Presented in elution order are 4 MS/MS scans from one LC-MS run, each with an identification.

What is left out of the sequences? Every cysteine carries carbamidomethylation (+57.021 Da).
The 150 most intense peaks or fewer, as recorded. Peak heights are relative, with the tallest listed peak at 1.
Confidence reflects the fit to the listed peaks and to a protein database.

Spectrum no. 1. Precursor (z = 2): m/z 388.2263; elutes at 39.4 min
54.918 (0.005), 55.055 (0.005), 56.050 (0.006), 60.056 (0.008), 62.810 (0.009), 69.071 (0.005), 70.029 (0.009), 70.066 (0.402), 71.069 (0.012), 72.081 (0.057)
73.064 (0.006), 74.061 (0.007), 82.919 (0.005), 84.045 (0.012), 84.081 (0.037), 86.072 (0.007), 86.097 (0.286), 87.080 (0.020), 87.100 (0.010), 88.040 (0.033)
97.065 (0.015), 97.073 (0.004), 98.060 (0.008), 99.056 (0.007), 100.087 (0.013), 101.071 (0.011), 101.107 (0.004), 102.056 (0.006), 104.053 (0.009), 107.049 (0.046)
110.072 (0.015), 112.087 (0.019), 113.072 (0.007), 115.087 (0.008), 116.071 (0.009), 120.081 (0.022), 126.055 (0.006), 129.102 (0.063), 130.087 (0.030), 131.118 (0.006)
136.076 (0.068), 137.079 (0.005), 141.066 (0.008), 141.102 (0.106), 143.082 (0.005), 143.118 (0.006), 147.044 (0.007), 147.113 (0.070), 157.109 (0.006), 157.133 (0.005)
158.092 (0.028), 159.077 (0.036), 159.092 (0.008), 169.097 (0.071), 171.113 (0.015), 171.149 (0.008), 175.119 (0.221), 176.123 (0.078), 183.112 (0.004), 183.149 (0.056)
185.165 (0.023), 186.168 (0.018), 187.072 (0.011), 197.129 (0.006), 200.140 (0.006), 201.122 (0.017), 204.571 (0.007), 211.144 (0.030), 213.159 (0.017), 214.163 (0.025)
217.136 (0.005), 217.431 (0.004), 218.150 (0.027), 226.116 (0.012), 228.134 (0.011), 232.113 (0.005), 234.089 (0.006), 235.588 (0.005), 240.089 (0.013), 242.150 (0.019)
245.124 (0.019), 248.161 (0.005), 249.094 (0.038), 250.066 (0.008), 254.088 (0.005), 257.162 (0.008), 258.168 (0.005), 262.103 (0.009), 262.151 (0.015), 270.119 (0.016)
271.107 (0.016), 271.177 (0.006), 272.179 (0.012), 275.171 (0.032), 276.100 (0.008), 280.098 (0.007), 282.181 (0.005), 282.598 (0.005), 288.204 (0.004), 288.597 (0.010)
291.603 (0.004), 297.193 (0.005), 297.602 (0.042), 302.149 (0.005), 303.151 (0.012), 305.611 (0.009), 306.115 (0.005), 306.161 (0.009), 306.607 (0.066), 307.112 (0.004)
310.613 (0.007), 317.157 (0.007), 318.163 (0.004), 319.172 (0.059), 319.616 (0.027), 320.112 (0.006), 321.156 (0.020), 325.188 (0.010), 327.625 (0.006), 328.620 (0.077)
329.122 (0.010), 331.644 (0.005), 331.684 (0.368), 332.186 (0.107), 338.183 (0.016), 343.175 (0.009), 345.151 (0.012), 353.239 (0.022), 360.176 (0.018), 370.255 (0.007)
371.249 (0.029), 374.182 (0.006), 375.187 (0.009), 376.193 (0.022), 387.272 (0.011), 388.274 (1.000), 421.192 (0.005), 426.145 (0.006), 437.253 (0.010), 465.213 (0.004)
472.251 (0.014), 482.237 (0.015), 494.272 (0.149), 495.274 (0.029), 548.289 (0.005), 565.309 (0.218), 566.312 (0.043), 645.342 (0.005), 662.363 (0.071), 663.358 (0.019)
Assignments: 70.07 immonium P, 331.68 y6(2+), 86.10 immonium L/I, 175.12 y1, 565.31 y5, 494.27 y4, 332.19 y6(2+) isotope, 141.10 PA-CO internal, 662.36 y6, 169.10 PA internal, 136.08 immonium Y, 72.08 immonium V, 183.15 a2, 566.31 y5 isotope, 211.14 b2, 495.27 y4 isotope, 158.09 y1-NH3, 321.16 y2-NH3, 112.09 immonium R-NH3, 338.18 y2, 71.07 immonium P isotope, 228.13 AGV internal, 325.19 PAGV internal, 437.25 y3, 87.10 immonium L/I isotope, 157.11 y1-H2O, 282.18 b3, 137.08 immonium Y isotope, 645.34 y6-NH3
Candidate sequences:
  LPAGVYR: near certain, 99%

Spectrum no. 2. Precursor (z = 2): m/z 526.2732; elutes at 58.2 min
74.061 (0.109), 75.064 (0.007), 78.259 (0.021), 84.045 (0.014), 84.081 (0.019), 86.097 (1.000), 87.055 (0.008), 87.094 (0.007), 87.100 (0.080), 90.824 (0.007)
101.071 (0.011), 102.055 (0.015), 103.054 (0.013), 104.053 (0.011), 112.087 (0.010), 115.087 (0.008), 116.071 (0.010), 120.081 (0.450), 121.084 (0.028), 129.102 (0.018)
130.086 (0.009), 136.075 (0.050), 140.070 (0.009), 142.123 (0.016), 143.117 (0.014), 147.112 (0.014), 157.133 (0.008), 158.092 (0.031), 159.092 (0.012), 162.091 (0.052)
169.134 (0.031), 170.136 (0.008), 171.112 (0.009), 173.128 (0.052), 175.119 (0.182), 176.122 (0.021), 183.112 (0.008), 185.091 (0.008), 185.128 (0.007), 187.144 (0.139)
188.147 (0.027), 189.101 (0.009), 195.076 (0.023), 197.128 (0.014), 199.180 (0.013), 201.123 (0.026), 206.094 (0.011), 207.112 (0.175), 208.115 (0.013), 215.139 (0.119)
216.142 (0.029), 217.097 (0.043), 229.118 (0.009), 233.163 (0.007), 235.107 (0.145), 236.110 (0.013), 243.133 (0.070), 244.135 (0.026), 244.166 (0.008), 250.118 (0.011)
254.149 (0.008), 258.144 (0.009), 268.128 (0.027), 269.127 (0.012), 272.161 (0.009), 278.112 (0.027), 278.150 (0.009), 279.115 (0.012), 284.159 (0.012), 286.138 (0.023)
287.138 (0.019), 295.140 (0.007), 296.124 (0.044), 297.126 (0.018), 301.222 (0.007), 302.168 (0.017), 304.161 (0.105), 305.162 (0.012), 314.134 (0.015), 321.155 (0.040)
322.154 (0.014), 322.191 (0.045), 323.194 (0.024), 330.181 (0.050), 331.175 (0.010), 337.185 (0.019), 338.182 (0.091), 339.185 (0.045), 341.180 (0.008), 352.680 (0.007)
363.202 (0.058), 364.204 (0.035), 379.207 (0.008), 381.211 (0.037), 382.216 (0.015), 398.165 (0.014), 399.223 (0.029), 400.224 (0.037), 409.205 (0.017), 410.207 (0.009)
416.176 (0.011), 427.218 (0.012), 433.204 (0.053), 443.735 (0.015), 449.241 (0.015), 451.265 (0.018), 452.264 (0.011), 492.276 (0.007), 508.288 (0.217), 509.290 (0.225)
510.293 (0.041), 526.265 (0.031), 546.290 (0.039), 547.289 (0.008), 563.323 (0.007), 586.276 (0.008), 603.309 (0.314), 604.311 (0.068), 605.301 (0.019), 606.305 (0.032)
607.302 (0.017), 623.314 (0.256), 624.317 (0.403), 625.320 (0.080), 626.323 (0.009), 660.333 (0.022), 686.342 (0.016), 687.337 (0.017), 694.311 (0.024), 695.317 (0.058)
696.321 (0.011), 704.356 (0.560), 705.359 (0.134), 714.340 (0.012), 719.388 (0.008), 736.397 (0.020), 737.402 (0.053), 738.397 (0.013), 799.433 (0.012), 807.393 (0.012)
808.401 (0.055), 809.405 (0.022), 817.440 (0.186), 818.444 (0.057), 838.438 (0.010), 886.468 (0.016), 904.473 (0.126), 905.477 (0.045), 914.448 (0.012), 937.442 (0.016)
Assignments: 86.10 immonium L/I, 704.36 y6, 120.08 immonium F, 603.31 y5, 817.44 y7, 175.12 y1, 207.11 a2, 235.11 b2, 187.14 IT-CO internal, 705.36 y6 isotope, 904.47 y8, 215.14 IT internal, 74.06 immonium T, 304.16 y2, 87.10 immonium L/I isotope, 243.13 IE internal, 604.31 y5 isotope, 818.44 y7 isotope, 433.20 y3, 173.13 SI-CO internal, 330.18 b3-H2O, 905.48 y8 isotope, 217.10 b2-H2O, 546.29 y4, 158.09 y1-NH3, 216.14 IT internal isotope, 121.08 immonium F isotope, 188.15 IT-CO internal isotope, 201.12 SI internal, 244.14 IE internal isotope, 176.12 y1 isotope, 287.14 y2-NH3, 302.17 SIT internal, 687.34 y6-NH3, 686.34 y6-H2O, 886.47 y8-H2O, 443.74 y8-H2O(2+), 102.06 immonium E, 449.24 b4, 143.12 GI-CO internal, 197.13 IT-H2O internal, 84.05 immonium E-H2O, 208.12 a2 isotope, 236.11 b2 isotope, 284.16 SIT-H2O internal, 305.16 y2 isotope, 799.43 y7-H2O, 416.18 y3-NH3, 112.09 immonium R-NH3, 272.16 ITG internal, 171.11 GI internal, 254.15 ITG-H2O internal, 183.11 SI-H2O internal, 547.29 y4 isotope, 75.06 immonium T isotope, 352.68 y6(2+)
Candidate sequences:
  FSITGIEER: near certain, 99%

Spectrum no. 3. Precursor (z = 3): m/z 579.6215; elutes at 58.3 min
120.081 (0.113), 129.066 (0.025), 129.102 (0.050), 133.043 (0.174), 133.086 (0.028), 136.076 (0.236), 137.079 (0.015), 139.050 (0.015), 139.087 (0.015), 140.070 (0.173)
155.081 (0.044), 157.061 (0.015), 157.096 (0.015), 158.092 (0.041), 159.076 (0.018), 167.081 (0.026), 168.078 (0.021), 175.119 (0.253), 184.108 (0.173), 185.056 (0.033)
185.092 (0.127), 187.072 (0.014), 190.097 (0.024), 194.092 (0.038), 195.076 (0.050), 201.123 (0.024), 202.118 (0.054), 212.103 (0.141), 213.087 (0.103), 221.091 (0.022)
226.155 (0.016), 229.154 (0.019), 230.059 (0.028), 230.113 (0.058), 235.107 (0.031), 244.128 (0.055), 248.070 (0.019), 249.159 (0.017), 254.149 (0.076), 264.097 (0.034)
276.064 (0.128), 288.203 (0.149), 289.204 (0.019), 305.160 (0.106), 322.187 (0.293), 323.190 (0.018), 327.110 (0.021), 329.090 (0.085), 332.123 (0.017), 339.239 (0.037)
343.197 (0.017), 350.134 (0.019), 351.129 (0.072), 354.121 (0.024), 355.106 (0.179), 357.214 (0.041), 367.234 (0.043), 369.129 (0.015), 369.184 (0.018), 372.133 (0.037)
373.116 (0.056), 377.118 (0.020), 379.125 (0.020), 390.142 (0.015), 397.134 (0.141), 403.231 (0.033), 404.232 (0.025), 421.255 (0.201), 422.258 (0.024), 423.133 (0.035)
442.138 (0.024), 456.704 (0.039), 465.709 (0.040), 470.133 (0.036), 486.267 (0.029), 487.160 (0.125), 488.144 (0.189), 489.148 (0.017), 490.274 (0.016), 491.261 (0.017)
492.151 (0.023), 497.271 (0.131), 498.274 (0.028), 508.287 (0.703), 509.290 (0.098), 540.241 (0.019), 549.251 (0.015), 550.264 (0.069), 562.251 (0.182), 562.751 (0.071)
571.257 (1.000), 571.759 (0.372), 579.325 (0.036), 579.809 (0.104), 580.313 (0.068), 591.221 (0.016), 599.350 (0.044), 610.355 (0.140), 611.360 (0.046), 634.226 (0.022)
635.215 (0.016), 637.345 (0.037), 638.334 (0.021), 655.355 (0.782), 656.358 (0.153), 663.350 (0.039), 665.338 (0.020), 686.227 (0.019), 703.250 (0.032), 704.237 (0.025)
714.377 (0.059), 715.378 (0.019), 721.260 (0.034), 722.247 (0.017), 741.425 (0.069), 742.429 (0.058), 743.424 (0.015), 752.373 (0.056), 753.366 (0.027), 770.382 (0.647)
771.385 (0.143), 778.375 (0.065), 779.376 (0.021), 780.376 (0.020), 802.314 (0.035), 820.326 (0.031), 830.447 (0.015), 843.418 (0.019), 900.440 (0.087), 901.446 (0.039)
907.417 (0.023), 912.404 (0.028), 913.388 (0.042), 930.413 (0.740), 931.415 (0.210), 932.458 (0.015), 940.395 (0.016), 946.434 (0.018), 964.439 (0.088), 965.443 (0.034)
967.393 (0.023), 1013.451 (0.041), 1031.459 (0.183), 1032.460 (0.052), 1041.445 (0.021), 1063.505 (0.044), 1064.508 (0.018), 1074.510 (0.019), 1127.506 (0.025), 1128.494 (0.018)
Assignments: 175.12 y1, 136.08 immonium Y, 288.20 y2, 610.36 b6, 497.27 b5, 964.44 y8, 900.44 y8-CH4SO, 550.26 y4, 778.38 y6, 714.38 y6-CH4SO, 244.13 b2, 202.12 y3(2+), 611.36 b6 isotope, 599.35 y5-CH4SO, 1063.51 y9-CH4SO, 158.09 y1-NH3, 901.45 y8-CH4SO isotope, 663.35 y5, 965.44 y8 isotope, 403.23 y3, 486.27 y4-CH4SO, 498.27 b5 isotope, 1127.51 y9, 907.42 y7, 779.38 y6 isotope, 780.38 y6 2nd isotope, 843.42 y7-CH4SO, 1074.51 b10, 715.38 y6-CH4SO isotope, 289.20 y2 isotope, 946.43 y8-H2O, 1064.51 y9-CH4SO isotope, 137.08 immonium Y isotope, 830.45 b8
Candidate sequences:
  KDPGVIYGEDLM[Oxidation]DIR: very likely, 90%
Likely co-fragmented peptide: QTCDFSVFR (2+, m/z 580.26): 230.11 b2, 322.19 y2, 390.14 b3, 421.26 y3, 508.29 y4, 655.36 y5, 770.38 y6, 930.41 y7, 1031.46 y8

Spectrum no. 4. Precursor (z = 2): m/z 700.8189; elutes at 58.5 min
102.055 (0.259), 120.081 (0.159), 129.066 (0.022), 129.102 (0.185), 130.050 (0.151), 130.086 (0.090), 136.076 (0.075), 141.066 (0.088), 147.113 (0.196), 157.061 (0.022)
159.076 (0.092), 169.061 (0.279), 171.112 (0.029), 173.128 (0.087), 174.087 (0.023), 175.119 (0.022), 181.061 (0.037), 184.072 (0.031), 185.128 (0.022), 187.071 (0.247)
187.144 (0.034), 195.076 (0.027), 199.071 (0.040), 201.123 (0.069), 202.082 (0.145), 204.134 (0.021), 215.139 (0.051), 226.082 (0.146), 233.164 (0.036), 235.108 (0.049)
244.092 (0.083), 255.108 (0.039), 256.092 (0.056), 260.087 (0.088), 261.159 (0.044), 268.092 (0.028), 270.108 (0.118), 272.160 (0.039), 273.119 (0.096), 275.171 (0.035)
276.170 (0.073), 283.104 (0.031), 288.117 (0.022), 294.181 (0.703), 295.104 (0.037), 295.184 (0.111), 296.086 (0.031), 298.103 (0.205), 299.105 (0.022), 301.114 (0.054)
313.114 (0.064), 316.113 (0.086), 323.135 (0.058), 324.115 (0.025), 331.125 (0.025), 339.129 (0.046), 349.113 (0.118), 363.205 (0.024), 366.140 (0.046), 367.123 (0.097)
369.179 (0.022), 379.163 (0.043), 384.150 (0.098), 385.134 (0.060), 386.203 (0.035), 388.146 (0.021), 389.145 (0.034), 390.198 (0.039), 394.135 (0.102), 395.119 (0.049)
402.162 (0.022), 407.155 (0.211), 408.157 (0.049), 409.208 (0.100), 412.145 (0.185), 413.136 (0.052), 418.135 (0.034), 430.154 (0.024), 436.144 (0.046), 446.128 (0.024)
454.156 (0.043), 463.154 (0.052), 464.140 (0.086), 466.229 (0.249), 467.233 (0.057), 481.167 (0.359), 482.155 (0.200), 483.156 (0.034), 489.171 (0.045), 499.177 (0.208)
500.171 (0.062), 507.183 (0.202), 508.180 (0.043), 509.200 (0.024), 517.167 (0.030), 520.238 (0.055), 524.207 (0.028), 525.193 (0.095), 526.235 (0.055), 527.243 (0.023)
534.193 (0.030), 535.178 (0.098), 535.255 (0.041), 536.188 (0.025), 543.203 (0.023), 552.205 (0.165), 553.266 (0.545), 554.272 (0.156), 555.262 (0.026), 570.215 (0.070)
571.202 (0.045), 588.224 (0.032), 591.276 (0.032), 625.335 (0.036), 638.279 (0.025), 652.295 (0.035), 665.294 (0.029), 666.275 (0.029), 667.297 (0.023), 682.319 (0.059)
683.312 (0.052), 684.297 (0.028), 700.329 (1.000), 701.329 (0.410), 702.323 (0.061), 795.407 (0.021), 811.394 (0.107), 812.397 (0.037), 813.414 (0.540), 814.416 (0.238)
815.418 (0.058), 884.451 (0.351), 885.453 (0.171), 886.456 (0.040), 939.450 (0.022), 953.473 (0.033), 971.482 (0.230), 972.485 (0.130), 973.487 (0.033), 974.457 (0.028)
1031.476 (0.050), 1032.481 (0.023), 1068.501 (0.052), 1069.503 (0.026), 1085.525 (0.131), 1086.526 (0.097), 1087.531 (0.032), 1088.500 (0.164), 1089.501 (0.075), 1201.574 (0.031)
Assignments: 294.18 y2, 553.27 y5, 813.41 y7, 884.45 y8, 169.06 b2-H2O, 102.06 a1, 466.23 y4, 187.07 b2, 814.42 y7 isotope, 971.48 y9, 407.16 FSGD internal, 499.18 b5-H2O, 298.10 b3-H2O, 147.11 y1, 129.10 y1-H2O, 412.15 b4-H2O, 885.45 y8 isotope, 120.08 immonium F, 554.27 y5 isotope, 226.08 EN-H2O internal, 202.08 NS internal, 1085.53 y10, 972.49 y9 isotope, 295.18 y2 isotope, 409.21 y3, 1086.53 y10 isotope, 273.12 NSA internal, 159.08 a2, 130.09 y1-NH3, 260.09 SGD internal, 316.11 b3, 244.09 EN internal, 276.17 y2-H2O, 570.22 b6-H2O, 313.11 ENS-H2O internal, 682.32 y6-H2O, 815.42 y7 2nd isotope, 467.23 y4 isotope, 301.11 GEN internal, 1068.50 y10-NH3, 235.11 FS internal, 408.16 FSGD internal isotope, 571.20 b6-NH3, 261.16 IF internal, 535.26 y5-H2O, 886.46 y8 2nd isotope, 272.16 SAI internal, 255.11 NSA-H2O internal, 233.16 IF-CO internal, 386.20 NSAI internal, 973.49 y9 2nd isotope, 953.47 y9-H2O, 1087.53 y10 2nd isotope, 588.22 b6, 184.07 NS-H2O internal, 283.10 GEN-H2O internal, 1069.50 y10-NH3 isotope, 331.13 ENS internal, 430.15 b4, 174.09 NS-CO internal, 402.16 a4, 288.12 a3, 299.11 b3-H2O isotope, 185.13 AI internal, 388.15 GENS internal, 795.41 y7-H2O
Candidate sequences:
  EGENSAIFSGDFK: near certain, 99%
Likely co-fragmented peptide: LSIGGYGEVTYSR (2+, m/z 701.35): 175.12 y1, 201.12 b2, 811.39 y7, 974.46 y8, 1031.48 y9, 1088.50 y10

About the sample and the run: The sample comes from Segatella baroniae B14. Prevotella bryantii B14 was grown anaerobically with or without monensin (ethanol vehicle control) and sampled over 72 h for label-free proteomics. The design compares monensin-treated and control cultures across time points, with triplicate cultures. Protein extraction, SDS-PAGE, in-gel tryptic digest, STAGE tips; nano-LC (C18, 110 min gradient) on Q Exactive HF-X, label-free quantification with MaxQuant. Recorded for this sample: strain: B14; material: cells; medium: M2-B. Proteins were proteolysed with trypsin. The method of fragmentation was HCD.